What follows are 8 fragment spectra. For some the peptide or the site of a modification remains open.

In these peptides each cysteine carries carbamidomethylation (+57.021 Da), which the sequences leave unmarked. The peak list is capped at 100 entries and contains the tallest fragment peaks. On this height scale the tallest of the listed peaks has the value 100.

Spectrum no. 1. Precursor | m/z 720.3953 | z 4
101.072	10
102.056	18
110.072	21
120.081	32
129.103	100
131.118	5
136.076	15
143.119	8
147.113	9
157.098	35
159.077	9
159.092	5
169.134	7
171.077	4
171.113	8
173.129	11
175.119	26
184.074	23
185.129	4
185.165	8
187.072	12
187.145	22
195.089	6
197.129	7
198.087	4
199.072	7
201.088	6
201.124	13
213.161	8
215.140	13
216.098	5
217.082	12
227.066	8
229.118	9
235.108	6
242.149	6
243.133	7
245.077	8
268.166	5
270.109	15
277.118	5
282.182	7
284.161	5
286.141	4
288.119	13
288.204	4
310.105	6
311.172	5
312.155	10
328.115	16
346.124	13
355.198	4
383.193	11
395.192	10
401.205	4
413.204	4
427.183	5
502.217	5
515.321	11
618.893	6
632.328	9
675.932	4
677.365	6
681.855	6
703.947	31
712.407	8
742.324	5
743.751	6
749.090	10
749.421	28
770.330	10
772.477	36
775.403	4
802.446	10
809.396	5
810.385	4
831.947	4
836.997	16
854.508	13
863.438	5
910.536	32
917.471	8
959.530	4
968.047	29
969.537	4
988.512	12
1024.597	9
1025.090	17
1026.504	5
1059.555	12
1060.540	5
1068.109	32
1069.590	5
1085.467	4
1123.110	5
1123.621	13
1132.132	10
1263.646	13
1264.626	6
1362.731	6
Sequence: GVEDTIQSLDFEHGIILRPGLILGER as its M+1 isotope (confidence 0.99)
Identified fragments:
mz,ion
175.119,y1 +R
854.508,y8
618.893,y11^2+ +ILR
703.947,y13^2+ +GI
772.477,y14^2+ +H
515.321,y14^3+
836.997,y15^2+ +E
910.536,y16^2+ +F
968.047,y17^2+ +D
1024.597,y18^2+ +L
1068.109,y19^2+ +S
712.407,y19^3+
1132.132,y20^2+ +Q
157.098,b2 +GV
286.141,b3 +E
502.217,b5 +DT
959.530,y17-NH3^2+
1123.621,y20-NH3^2+
129.103,a2
143.119,int. GI-CO
159.077,int. GE-CO
171.113,int. GI
173.129,int. SL-CO
187.072,int. GE
187.145,int. TI-CO
195.089,int. HG
197.129,int. TI-H2O
198.087,int. QS-H2O
199.072,int. DT-H2O
201.124,int. SL
215.140,int. TI
216.098,int. QS
217.082,int. DT
227.066,int. ED-H2O
229.118,int. VE
242.149,int. IQ
245.077,int. ED
268.166,int. PGL
277.118,int. FE
328.115,int. EDT-H2O
346.124,int. EDT
101.072,Imm-Q
102.056,Imm-E
110.072,Imm-H
120.081,Imm-F
1025.090,y18^2+ isotope

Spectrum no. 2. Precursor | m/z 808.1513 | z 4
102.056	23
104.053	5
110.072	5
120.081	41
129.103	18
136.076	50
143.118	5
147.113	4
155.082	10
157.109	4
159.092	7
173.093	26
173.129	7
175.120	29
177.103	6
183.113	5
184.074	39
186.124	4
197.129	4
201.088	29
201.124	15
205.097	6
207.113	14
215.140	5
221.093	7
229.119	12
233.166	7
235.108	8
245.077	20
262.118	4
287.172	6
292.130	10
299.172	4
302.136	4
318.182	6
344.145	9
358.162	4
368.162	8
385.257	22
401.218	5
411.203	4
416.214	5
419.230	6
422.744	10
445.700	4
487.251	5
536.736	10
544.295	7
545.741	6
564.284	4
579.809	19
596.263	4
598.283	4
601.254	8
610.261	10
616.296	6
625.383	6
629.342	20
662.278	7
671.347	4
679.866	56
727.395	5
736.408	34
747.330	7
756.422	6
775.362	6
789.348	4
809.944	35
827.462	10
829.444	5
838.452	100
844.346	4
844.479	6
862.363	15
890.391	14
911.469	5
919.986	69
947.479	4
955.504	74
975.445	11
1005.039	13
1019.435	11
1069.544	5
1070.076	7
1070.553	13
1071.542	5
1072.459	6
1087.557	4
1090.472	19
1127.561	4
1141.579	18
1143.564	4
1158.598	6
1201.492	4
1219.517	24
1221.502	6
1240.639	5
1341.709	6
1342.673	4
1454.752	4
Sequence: AETGKEMDLDEVAYGFLTVANEAMTRPIR as its M+2 isotope (confidence 0.99)
Identified fragments:
mz,ion
175.120,y1 +R
385.257,y3 +PI
844.479,y7
422.744,y7^2+
1087.557,y9 +NE
544.295,y9^2+
1158.598,y10 +A
579.809,y10^2+
629.342,y11^2+ +V
679.866,y12^2+ +T
736.408,y13^2+ +L
809.944,y14^2+ +F
838.452,y15^2+ +G
919.986,y16^2+ +Y
955.504,y17^2+ +A
1005.039,y18^2+ +V
1069.544,y19^2+ +E
201.088,b2 +AE
302.136,b3 +T
487.251,b5 +GK
616.296,b6 +E
747.330,b7 +M
862.363,b8 +D
975.445,b9 +L
1090.472,b10 +D
545.741,b10^2+
1219.517,b11 +E
610.261,b11^2+
157.109,y1-H2O
625.383,y5-NH3
756.422,y6-NH3
827.462,y7-NH3
1070.553,y9-NH3
1141.579,y10-NH3
1240.639,y11-NH3
1341.709,y12-NH3
671.347,y12-NH3^2+
727.395,y13-H2O^2+
829.444,y15-H2O^2+
911.469,y16-NH3^2+
598.283,b6-H2O
844.346,b8-H2O
1072.459,b10-H2O
536.736,b10-H2O^2+
1201.492,b11-H2O
601.254,b11-H2O^2+
173.093,a2
173.129,int. TV-CO
177.103,int. GF-CO
183.113,int. TV-H2O
186.124,int. GK
197.129,int. LT-H2O
201.124,int. TV
205.097,int. GF
207.113,int. AY-CO
215.140,int. LT
221.093,int. YG
229.119,int. DL
235.108,int. AY
245.077,int. DE
287.172,int. TGK
292.130,int. AYG
318.182,int. GFL
344.145,int. DLD
358.162,int. LDE
368.162,int. YGF
416.214,int. ETGK
419.230,int. GFLT
102.056,Imm-E
104.053,Imm-M
120.081,Imm-F
136.076,Imm-Y

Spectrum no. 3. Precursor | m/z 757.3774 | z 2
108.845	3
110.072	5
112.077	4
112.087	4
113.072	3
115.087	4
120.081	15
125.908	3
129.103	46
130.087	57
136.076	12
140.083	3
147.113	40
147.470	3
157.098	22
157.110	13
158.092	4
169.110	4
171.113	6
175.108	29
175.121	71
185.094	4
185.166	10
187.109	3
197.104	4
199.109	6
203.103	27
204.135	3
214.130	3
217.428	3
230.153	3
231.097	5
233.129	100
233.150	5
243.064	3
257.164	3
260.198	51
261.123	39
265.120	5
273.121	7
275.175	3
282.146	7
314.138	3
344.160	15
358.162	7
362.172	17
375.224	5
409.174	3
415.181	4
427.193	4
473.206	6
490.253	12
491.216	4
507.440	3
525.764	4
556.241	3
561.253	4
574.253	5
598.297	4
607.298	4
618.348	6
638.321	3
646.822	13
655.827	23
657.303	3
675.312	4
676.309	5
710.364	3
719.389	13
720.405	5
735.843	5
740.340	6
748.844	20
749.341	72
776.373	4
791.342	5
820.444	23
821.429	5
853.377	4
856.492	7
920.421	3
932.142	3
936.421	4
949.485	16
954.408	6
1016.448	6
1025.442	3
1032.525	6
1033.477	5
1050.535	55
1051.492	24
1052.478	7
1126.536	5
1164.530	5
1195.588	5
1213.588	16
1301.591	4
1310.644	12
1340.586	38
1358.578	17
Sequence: TTPYTETTKDDLK as its M+1 isotope (confidence 0.99)
Identified fragments:
mz,ion
147.113,y1 +K
260.198,y2 +L
375.224,y3 +D
490.253,y4 +D
618.348,y5 +K
719.389,y6 +T
820.444,y7 +T
949.485,y8 +E
1050.535,y9 +T
525.764,y9^2+
1213.588,y10 +Y
607.298,y10^2+
1310.644,y11 +P
655.827,y11^2+
203.103,b2 +TT
129.103,y1-H2O
130.087,y1-NH3
1032.525,y9-H2O
1195.588,y10-H2O
598.297,y10-H2O^2+
646.822,y11-H2O^2+
185.094,b2-H2O
282.146,b3-H2O
561.253,b10-NH3^2+
675.312,b12-NH3^2+
175.108,a2
344.160,int. TPY-H2O
362.172,int. TPY
491.216,int. PYTE
136.076,Imm-Y

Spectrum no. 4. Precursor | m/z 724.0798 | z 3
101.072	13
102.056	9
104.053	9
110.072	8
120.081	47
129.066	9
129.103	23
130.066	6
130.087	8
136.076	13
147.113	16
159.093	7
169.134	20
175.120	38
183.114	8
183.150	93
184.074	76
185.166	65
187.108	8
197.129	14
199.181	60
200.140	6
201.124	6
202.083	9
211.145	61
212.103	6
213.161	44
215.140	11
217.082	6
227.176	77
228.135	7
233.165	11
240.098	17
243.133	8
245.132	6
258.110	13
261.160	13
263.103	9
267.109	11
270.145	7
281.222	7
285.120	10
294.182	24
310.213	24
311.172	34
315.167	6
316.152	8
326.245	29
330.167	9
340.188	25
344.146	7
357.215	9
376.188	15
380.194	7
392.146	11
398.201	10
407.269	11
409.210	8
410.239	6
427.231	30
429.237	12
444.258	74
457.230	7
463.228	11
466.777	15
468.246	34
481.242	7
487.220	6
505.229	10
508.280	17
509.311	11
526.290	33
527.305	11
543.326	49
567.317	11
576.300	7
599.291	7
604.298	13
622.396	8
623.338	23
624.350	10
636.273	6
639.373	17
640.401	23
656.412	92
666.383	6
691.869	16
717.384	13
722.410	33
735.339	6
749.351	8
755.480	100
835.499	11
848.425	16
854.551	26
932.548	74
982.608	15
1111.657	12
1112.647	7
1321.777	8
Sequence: LVEDFLMPIEQVVIVPTAR as its M+1 isotope (confidence 0.90)
Identified fragments:
mz,ion
175.120,y1 +R
444.258,y4 +PTA
543.326,y5 +V
656.412,y6 +I
755.480,y7 +V
854.551,y8 +V
982.608,y9 +Q
1111.657,y10 +E
1321.777,y12 +PI
213.161,b2 +LV
457.230,b4 +ED
604.298,b5 +F
717.384,b6 +L
848.425,b7 +M
427.231,y4-NH3
185.166,a2
429.237,a4
270.145,int. PTA
310.213,int. IVP
340.188,int. PIE
344.146,int. VED
376.188,int. DFL
392.146,int. EDF
468.246,int. PIEQ
505.229,int. EDFL
567.317,int. PIEQV
666.383,int. PIEQVV
101.072,Imm-Q
102.056,Imm-E
104.053,Imm-M
120.081,Imm-F

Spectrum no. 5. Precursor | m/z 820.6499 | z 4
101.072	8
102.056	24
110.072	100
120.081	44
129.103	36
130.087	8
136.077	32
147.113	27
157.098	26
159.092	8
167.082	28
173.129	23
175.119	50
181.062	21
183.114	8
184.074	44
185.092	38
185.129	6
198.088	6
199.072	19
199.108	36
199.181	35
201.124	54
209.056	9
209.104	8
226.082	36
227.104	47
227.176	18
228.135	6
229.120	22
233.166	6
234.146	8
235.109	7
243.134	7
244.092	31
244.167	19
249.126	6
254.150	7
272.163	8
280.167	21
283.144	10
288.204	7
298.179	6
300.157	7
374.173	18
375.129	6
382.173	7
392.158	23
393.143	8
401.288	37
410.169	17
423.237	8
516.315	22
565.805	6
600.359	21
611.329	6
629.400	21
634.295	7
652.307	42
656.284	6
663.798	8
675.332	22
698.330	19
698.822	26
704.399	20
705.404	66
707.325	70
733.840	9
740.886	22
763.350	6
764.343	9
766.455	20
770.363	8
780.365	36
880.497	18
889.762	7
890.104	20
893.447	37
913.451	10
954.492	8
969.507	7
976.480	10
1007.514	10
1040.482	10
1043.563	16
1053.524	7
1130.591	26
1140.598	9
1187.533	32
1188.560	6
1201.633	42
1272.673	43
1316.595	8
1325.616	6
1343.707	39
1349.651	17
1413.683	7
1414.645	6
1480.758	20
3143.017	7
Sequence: ENPSLASGQDEHGYSLIHAAASYNHLDLLR as its M+1 isotope (confidence 0.95); ENPSLASGQ[Deamidated]DEHGYSLIHAAASYNHLDLLR (confidence 0.05)
Deamidation and a 13C precursor both add about 1 Da.
Identified fragments (best match):
mz,ion
175.119,y1 +R
288.204,y2 +L
401.288,y3 +L
516.315,y4 +D
629.400,y5 +L
766.455,y6 +H
880.497,y7 +N
1043.563,y8 +Y
1130.591,y9 +S
565.805,y9^2+
1201.633,y10 +A
1272.673,y11 +A
1343.707,y12 +A
1480.758,y13 +H
740.886,y13^2+
1007.514,y18^2+
1140.598,y20^2+ +EH
889.762,y24^3+
913.451,y25^3+ +A
244.092,b2 +EN
1325.616,b25^2+
226.082,b2-H2O
410.169,b4-H2O
1316.595,b25-H2O^2+
102.056,a1
254.150,int. SLA-H2O
272.163,int. SLA
280.167,int. PSL-H2O
298.179,int. PSL
101.072,Imm-Q
110.072,Imm-H
136.077,Imm-Y
890.104,y24^3+ isotope

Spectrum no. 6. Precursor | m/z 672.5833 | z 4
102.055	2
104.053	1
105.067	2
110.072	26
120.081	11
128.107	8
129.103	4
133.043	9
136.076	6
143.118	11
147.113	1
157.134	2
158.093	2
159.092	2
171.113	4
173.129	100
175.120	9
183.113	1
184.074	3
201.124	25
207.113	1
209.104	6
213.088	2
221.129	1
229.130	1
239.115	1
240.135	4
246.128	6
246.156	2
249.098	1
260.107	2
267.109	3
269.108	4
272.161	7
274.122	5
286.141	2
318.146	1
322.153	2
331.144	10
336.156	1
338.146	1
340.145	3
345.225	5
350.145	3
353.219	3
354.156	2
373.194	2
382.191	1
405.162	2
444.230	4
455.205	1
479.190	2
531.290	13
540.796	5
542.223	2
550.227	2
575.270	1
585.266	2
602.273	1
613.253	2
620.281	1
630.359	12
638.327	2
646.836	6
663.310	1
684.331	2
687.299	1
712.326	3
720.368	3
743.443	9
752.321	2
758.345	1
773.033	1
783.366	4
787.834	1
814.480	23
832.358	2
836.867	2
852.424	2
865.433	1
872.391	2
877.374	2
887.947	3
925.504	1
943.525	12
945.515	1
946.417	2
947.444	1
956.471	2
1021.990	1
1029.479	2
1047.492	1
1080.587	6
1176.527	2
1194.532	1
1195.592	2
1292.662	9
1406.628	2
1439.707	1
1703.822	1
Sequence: SIAVCLMHAYTFPDHEALVGEVAR as its M+1 isotope (confidence 0.99)
Identified fragments:
mz,ion
175.120,y1 +R
246.156,y2 +A
345.225,y3 +V
531.290,y5 +GE
630.359,y6 +V
743.443,y7 +L
814.480,y8 +A
943.525,y9 +E
1080.587,y10 +H
540.796,y10^2+
1292.662,y12 +PD
646.836,y12^2+
720.368,y13^2+ +F
1703.822,y15 +YT
852.424,y15^2+
887.947,y16^2+ +A
956.471,y17^2+ +H
1021.990,y18^2+ +M
201.124,b2 +SI
272.161,b3 +A
158.093,y1-NH3
229.130,y2-NH3
925.504,y9-H2O
638.327,y12-NH3^2+
183.113,b2-H2O
353.219,b4-H2O
173.129,a2
143.118,int. AV-CO
171.113,int. AV
209.104,int. HA
213.088,int. PD
239.115,int. HE-CO
246.128,int. CL-CO
249.098,int. HE-H2O
260.107,int. VC
267.109,int. HE
269.108,int. MH
274.122,int. CL
286.141,int. VGE
318.146,int. AYT-H2O
331.144,int. AVC
336.156,int. AYT
338.146,int. HEA
340.145,int. MHA
350.145,int. PDH
373.194,int. VCL
382.191,int. LMH
405.162,int. CLM
444.230,int. IAVC
479.190,int. PDHE
542.223,int. CLMH
550.227,int. PDHEA
663.310,int. PDHEAL
102.055,Imm-E
104.053,Imm-M
110.072,Imm-H
120.081,Imm-F
133.043,Imm-C(cam)
136.076,Imm-Y

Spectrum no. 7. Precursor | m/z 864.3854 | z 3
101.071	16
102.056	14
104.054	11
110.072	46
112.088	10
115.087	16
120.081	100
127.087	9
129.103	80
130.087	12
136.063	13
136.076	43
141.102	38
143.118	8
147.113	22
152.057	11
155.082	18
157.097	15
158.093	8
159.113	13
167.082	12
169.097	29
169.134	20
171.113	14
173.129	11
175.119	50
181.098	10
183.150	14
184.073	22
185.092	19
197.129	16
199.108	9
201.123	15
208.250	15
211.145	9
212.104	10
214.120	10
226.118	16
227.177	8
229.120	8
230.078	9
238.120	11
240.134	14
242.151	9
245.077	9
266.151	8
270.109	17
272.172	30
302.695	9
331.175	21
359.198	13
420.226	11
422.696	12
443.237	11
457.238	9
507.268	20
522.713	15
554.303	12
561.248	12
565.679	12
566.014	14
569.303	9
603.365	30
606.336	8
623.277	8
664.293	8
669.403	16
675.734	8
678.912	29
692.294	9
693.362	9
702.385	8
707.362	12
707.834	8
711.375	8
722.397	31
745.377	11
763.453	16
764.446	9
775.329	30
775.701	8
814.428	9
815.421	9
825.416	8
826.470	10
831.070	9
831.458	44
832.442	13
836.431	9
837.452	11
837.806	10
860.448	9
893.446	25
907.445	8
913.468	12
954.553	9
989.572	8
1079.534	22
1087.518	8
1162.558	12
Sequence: S[Phospho]VPERQPHGPSSGDWGESIGFAGR as its M+1 isotope (confidence 0.75)
Identified fragments:
mz,ion
175.119,y1 +R
507.268,y5
836.431,y8 +ESI
893.446,y9 +G
1079.534,y10 +W
1162.558,y22^2+
158.093,y1-NH3
169.097,b2-H3PO4
266.151,b3-H3PO4
913.468,b8-H3PO4
457.238,b8-H3PO4^2+
745.377,int. PERQPH
101.071,Imm-Q
102.056,Imm-E
110.072,Imm-H
112.088,Imm-R-NH3
120.081,Imm-F

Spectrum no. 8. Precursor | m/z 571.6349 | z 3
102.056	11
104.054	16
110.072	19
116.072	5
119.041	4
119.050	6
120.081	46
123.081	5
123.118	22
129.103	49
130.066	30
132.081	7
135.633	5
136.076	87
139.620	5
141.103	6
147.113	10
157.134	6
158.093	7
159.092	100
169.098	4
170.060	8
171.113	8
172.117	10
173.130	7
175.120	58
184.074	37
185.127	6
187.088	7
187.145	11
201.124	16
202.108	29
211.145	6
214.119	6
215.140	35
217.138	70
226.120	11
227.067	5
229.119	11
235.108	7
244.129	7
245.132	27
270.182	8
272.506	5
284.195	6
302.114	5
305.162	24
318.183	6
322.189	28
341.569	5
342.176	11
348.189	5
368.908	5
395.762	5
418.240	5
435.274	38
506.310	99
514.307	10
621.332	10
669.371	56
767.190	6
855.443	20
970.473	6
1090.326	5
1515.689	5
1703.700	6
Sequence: MLIGVVEDWYALFR as its M+1 isotope (confidence 0.99)
Identified fragments:
mz,ion
175.120,y1 +R
322.189,y2 +F
435.274,y3 +L
506.310,y4 +A
669.371,y5 +Y
855.443,y6 +W
970.473,y7 +D
245.132,b2 +ML
514.307,b5 +IGV
158.093,y1-NH3
305.162,y2-NH3
418.240,y3-NH3
217.138,a2
157.134,int. AL-CO
171.113,int. IG
185.127,int. AL
201.124,int. VE-CO
229.119,int. VE
235.108,int. YA
270.182,int. IGV
284.195,int. LIG
302.114,int. DW
102.056,Imm-E
104.054,Imm-M
120.081,Imm-F
136.076,Imm-Y
159.092,Imm-W

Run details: Sample species: Neurospora crassa. Protease used: trypsin. The instrument was Q Exactive.